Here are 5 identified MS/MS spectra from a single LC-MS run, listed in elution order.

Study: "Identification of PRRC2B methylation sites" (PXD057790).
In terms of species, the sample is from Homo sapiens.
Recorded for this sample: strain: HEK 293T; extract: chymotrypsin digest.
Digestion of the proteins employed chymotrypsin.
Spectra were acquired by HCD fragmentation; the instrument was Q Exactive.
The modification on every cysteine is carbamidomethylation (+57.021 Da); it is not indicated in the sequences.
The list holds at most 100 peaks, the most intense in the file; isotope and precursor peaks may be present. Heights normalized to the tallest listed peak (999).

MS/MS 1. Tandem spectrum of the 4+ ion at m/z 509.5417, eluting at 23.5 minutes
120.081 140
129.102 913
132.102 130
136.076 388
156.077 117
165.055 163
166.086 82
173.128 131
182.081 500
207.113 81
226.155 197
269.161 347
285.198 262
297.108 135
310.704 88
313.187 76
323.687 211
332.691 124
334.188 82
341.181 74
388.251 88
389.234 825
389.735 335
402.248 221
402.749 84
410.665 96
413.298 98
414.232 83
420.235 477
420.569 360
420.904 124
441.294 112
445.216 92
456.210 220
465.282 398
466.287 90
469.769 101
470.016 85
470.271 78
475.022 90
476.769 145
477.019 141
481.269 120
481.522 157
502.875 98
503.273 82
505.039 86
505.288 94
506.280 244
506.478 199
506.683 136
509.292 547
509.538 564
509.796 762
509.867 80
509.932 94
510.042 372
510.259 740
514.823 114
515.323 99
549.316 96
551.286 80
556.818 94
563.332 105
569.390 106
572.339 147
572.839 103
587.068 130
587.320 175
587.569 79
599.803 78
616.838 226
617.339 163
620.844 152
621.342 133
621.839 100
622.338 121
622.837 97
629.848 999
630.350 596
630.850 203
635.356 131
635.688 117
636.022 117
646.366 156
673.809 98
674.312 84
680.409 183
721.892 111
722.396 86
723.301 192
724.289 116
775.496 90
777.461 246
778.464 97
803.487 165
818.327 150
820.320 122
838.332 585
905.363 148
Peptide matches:
  RGKVKSFPKDDPSKPVHL - 99%
Precursor error: +0.1 ppm; Termini: one end was not made by the enzyme
What each peak is: 629.848 = b11^2+; 389.234 = y7^2+; 630.350 = b11^2+ M+1; 420.235 = b11^3+; 465.282 = y4; 420.569 = b11^3+ M+1; 269.161 = y2; 389.735 = y7^2+ M+1; 285.198 = b5^2+; 777.461 = y7; 616.838 = y11^2+; 402.248 = b7^2+; 456.210 = PKDD internal; 630.850 = b11^2+ M+2; 680.409 = y6; 803.487 = b7; 617.339 = y11^2+ M+1; 646.366 = PSKPVH internal; 620.844 = b11-H2O^2+; 572.339 = b10^2+; 120.081 = imm(F); 621.342 = b11-H2O^2+ M+1; 635.356 = b17^3+; 132.102 = y1; 420.904 = b11^3+ M+2; 622.338 = b11-H2O^2+ M+3; 636.022 = b17^3+ M+2; 635.688 = b17^3+ M+1; 514.823 = b9^2+; 441.294 = b4; 721.892 = b13^2+; 569.390 = b5; 563.332 = b10-H2O^2+; 572.839 = b10^2+ M+1; 621.839 = b11-H2O^2+ M+2; 515.323 = b9^2+ M+1; 413.298 = a4; 778.464 = y7 M+1; 505.288 = parent-NH3^4+; 775.496 = a7; 466.287 = y4 M+1; 722.396 = b13^2+ M+1; 505.039 = parent-H2O^4+; 402.749 = b7^2+ M+1; 334.188 = PVH internal; 313.187 = PSK internal; 341.181 = PKD internal

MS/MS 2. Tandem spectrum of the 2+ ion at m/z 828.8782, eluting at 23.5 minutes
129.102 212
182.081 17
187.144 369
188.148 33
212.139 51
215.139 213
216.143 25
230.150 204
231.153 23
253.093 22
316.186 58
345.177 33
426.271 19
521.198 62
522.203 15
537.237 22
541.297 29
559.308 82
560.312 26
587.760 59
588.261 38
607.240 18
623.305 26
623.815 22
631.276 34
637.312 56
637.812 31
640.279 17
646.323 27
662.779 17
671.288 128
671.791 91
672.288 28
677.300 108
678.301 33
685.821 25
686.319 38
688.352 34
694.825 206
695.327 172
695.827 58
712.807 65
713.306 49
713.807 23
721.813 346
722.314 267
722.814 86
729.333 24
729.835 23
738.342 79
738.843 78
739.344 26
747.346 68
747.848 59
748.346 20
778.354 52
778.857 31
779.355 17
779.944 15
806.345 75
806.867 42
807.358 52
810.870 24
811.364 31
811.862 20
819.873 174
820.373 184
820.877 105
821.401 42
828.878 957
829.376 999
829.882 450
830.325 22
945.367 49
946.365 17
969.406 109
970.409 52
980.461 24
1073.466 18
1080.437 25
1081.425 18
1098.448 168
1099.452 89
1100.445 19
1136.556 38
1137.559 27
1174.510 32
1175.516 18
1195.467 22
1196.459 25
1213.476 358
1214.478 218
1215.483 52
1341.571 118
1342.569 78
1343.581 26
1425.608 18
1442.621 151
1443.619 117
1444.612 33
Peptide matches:
  TLTKDEYERHN[Deamidated]SY - 99%
Precursor error: -0.5 ppm
What each peak is: 829.376 = parent^2+ M+1; 828.878 = parent^2+; 829.882 = parent^2+ M+2; 187.144 = a2; 1213.476 = y9; 721.813 = y11^2+; 722.314 = y11^2+ M+1; 1214.478 = y9 M+1; 215.139 = b2; 694.825 = b11^2+; 230.150 = TK internal; 820.373 = parent-H2O^2+ M+1; 819.873 = parent-H2O^2+; 695.327 = b11^2+ M+1; 1098.448 = y8; 1442.621 = y11; 671.288 = y10^2+; 1341.571 = y10; 1443.619 = y11 M+1; 969.406 = y7; 677.300 = y5; 820.877 = parent-H2O^2+ M+2; 671.791 = y10^2+ M+1; 1099.452 = y8 M+1; 722.814 = y11^2+ M+2; 559.308 = b5; 738.342 = b12^2+; 738.843 = b12^2+ M+1; 1342.569 = y10 M+1; 806.345 = y6; 712.807 = y11-H2O^2+; 521.198 = y4; 316.186 = b3; 695.827 = b11^2+ M+2; 637.312 = b10^2+; 778.354 = y12^2+; 970.409 = y7 M+1; 1215.483 = y9 M+2; 212.139 = TK-H2O internal; 713.306 = y11-H2O^2+ M+1; 1136.556 = b9; 686.319 = b11-NH3^2+; 688.352 = b6; 345.177 = TKD internal; 1444.612 = y11 M+2; 188.148 = a2 M+1; 678.301 = y5 M+1; 637.812 = b10^2+ M+1; 778.857 = y12^2+ M+1; 541.297 = b5-H2O; 672.288 = y10^2+ M+2; 1137.559 = b9 M+1; 739.344 = b12^2+ M+2; 1343.581 = y10 M+2; 560.312 = b5 M+1; 1196.459 = y9-NH3; 216.143 = b2 M+1; 1080.437 = y8-H2O; 685.821 = b11-H2O^2+; 729.333 = b12-H2O^2+; 980.461 = b8; 729.835 = b12-H2O^2+ M+1; 231.153 = TK internal M+1; 713.807 = y11-H2O^2+ M+2; 1195.467 = y9-H2O; 253.093 = HN[Deamidated] internal; 426.271 = b4-H2O; 1081.425 = y8-NH3; 607.240 = y9^2+; 182.081 = y1; 662.779 = y10-NH3^2+; 779.355 = y12^2+ M+2; 522.203 = y4 M+1

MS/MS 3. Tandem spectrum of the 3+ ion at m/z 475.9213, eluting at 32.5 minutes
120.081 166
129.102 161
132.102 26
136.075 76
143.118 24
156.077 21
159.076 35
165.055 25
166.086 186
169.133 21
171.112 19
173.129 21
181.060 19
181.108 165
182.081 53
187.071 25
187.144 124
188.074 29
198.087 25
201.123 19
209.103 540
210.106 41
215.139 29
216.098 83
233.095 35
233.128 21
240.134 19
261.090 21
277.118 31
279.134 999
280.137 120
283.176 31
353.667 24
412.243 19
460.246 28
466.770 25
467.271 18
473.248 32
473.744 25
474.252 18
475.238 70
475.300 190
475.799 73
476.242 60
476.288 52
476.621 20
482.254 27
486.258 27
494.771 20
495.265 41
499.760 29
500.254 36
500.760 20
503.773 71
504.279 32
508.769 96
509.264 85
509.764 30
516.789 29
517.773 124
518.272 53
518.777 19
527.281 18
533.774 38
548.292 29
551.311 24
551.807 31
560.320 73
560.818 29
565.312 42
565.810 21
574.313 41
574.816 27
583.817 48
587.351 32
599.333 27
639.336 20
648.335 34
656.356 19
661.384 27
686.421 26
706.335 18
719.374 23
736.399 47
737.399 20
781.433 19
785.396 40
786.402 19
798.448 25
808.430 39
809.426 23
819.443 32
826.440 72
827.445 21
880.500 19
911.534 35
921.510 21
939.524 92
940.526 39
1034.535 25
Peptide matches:
  HAPGKGLSQSALPY - 99%
Precursor error: +0.6 ppm; Termini: one end was not made by the enzyme
What each peak is: 279.134 = y2; 209.103 = b2; 181.108 = a2; 517.773 = b11^2+; 280.137 = y2 M+1; 508.769 = b11-H2O^2+; 509.264 = b11-NH3^2+; 216.098 = SQ internal; 136.075 = imm(Y); 518.272 = b11^2+ M+1; 182.081 = y1; 565.312 = b12-H2O^2+; 574.313 = b12^2+; 210.106 = b2 M+1; 159.076 = SA internal; 473.248 = b10-H2O^2+; 283.176 = PGK internal; 551.807 = y11-H2O^2+; 509.764 = b11-NH3^2+ M+1; 548.292 = b6; 482.254 = b10^2+; 661.384 = b7; 574.816 = b12^2+ M+1; 1034.535 = b11; 473.744 = b10-NH3^2+; 198.087 = SQ-H2O internal; 143.118 = GL-CO internal; 173.129 = LS-CO internal; 565.810 = b12-H2O^2+ M+1; 171.112 = GL internal; 518.777 = b11^2+ M+2; 201.123 = LS internal

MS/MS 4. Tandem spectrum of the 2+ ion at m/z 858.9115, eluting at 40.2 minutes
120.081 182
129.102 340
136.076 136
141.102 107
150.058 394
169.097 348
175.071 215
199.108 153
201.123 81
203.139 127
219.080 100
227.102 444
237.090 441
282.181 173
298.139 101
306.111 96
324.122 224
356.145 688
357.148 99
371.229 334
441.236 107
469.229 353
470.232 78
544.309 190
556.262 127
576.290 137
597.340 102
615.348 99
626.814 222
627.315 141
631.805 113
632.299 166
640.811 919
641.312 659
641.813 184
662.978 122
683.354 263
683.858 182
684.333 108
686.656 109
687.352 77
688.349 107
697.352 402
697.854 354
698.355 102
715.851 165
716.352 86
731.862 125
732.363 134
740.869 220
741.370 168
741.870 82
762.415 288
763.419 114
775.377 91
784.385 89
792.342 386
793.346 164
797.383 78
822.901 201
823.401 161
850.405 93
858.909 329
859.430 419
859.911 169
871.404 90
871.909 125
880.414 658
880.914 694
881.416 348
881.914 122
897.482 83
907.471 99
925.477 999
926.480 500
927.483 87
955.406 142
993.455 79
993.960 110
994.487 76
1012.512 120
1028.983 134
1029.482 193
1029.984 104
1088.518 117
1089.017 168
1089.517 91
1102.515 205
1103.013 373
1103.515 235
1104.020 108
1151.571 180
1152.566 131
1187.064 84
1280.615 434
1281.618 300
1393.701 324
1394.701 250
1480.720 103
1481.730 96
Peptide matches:
  KGETKAFYPEEISSM - 99%
Precursor error: +0.5 ppm; Termini: one end was not made by the enzyme
What each peak is: 925.477 = b8; 640.811 = b11^2+; 356.145 = PEE internal; 641.312 = b11^2+ M+1; 926.480 = b8 M+1; 227.102 = PE internal; 237.090 = y2; 1280.615 = b11; 697.352 = b12^2+; 150.058 = y1; 792.342 = y7; 697.854 = b12^2+ M+1; 469.229 = PEEI internal; 169.097 = b2-NH3; 858.909 = parent^2+; 1393.701 = b12; 1281.618 = b11 M+1; 762.415 = b7; 1394.701 = b12 M+1; 324.122 = y3; 740.869 = b13^2+; 175.071 = SS internal; 544.309 = b5; 641.813 = b11^2+ M+2; 120.081 = imm(F); 1151.571 = b10; 741.370 = b13^2+ M+1; 632.299 = b11-NH3^2+; 793.346 = y7 M+1; 199.108 = PE-CO internal; 955.406 = y8; 576.290 = b10^2+; 136.076 = imm(Y); 732.363 = b13-NH3^2+; 1152.566 = b10 M+1; 556.262 = PEEIS internal; 731.862 = b13-H2O^2+; 763.419 = b7 M+1; 631.805 = b11-H2O^2+; 688.349 = b12-H2O^2+; 1480.720 = b13; 698.355 = b12^2+ M+2; 597.340 = b6-H2O; 298.139 = b3-NH3; 219.080 = y2-H2O; 615.348 = b6; 907.471 = b8-H2O; 357.148 = PEE internal M+1; 1481.730 = b13 M+1; 306.111 = y3-H2O; 850.405 = parent-NH3^2+; 775.377 = b14-H2O^2+; 784.385 = b14^2+; 927.483 = b8 M+2; 897.482 = a8; 741.870 = b13^2+ M+2; 201.123 = IS internal; 470.232 = PEEI internal M+1

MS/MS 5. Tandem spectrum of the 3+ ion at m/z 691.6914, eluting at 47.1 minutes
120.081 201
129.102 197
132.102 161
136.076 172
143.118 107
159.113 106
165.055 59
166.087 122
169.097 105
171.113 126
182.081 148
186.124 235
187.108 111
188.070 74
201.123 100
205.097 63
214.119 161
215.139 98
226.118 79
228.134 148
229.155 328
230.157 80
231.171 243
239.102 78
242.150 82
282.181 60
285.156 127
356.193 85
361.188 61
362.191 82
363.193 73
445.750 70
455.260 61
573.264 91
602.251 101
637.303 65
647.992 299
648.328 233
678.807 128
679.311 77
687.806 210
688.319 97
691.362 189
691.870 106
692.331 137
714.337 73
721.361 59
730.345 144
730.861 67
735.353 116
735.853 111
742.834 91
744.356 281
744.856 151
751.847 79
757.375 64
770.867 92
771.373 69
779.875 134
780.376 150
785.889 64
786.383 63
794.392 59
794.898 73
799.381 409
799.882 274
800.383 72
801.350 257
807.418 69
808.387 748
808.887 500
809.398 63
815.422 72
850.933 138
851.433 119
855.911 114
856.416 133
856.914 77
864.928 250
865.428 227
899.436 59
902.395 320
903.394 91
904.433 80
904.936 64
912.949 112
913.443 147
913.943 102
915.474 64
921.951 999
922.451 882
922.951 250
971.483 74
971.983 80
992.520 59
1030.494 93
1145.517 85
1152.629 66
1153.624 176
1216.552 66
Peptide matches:
  N[Deamidated]DSQRQATKDAGTIAGLNVL - 95%
Precursor error: +1.2 ppm
What each peak is: 921.951 = b18^2+; 922.451 = b18^2+ M+1; 808.387 = b16^2+; 808.887 = b16^2+ M+1; 799.381 = b16-H2O^2+; 902.395 = b8; 744.356 = b14^2+; 799.882 = b16-H2O^2+ M+1; 801.350 = b7; 922.951 = b18^2+ M+2; 864.928 = b17^2+; 231.171 = y2; 186.124 = NV-CO internal; 865.428 = b17^2+ M+1; 214.119 = NV internal; 132.102 = y1; 744.856 = b14^2+ M+1; 780.376 = b15^2+ M+1; 228.134 = LN internal; 913.443 = b18-NH3^2+; 779.875 = b15^2+; 856.416 = b17-NH3^2+; 678.807 = b13-H2O^2+; 285.156 = GLN internal; 171.113 = GL internal; 735.353 = b14-H2O^2+; 912.949 = b18-H2O^2+; 735.853 = b14-H2O^2+ M+1; 143.118 = GL-CO internal; 913.943 = b18-NH3^2+ M+1; 602.251 = b5; 215.139 = TI internal; 1030.494 = b9; 770.867 = b15-H2O^2+; 903.394 = b8 M+1; 573.264 = b10^2+; 1145.517 = b10; 356.193 = AGLN internal; 242.150 = IAG internal; 971.983 = b19^2+ M+1; 856.914 = b17-NH3^2+ M+1; 679.311 = b13-H2O^2+ M+1; 971.483 = b19^2+; 800.383 = b16-H2O^2+ M+2; 771.373 = b15-H2O^2+ M+1; 1216.552 = b11